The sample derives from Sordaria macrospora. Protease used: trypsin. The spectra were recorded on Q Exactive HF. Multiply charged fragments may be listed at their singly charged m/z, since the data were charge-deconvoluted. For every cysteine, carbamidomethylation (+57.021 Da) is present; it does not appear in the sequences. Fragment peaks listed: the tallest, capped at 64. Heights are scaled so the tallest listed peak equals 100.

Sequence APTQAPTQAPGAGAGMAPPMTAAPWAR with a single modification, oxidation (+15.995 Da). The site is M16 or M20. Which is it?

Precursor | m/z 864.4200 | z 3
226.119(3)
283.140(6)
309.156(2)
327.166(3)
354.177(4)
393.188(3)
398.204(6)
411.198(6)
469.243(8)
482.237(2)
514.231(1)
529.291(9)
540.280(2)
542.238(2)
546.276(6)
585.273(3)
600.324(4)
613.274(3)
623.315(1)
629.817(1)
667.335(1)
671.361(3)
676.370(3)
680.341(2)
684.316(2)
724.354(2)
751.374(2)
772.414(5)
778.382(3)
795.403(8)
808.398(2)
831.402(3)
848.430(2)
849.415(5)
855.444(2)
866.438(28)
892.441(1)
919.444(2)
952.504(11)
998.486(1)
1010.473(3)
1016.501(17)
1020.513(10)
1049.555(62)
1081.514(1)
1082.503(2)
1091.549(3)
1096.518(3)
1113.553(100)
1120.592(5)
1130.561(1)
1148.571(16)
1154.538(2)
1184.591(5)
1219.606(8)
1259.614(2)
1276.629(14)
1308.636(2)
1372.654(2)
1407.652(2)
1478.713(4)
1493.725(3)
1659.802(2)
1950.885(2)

Answer: M20 (APTQAPTQAPGAGAGMAPPM[Oxidation]TAAPWAR). M20 accounts for y9 at 1016.501, y10 at 1113.553 and y11 at 1184.591, which M16 cannot do.

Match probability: 0.98
Fragment ions: internal APG (226.119), internal PGAG (283.140), internal PTQ-H2O (309.156), internal PTQ (327.166), internal QAPG (354.177), b4 (398.204), internal PGAGAG (411.198), b5 (469.243), internal PPM[Oxidation]TA (514.231), y4 (529.291), internal PPM[Oxidation]TAA (585.273), y5 (600.324), b7 (667.335), y6 (671.361), y7 (772.414), b8-NH3 (778.382), b8 (795.403), y25^3 (808.398), b9-H2O (848.430), b9-NH3 (849.415), y8-CH4SO (855.444), b9 (866.438), y8 (919.444), y9-CH4SO (952.504), y9-H2O (998.486), y9 (1016.501), b11 (1020.513), y10-CH4SO (1049.555), b12 (1091.549), y10-NH3 (1096.518), y10 (1113.553), y11-CH4SO (1120.592), b13-H2O (1130.561), b13 (1148.571), y11 (1184.591), b14 (1219.606), b15-NH3 (1259.614), b15 (1276.629), y13 (1372.654), b16 (1407.652), b17 (1478.713)